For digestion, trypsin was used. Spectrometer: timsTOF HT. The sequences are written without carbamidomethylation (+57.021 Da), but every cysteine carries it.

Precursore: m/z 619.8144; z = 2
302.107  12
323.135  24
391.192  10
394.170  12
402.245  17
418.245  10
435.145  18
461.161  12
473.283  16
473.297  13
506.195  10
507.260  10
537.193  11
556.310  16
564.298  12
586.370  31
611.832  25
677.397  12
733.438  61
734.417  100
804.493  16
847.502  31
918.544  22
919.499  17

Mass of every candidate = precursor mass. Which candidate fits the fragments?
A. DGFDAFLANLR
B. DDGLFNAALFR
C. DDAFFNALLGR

Result: A, DGFDAFLANLR.

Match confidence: 99%
What each peak is:
402.245 → y3
473.283 → y4
586.370 → y5
733.438 → y6
919.499 → y8
435.145 → b4
506.195 → b5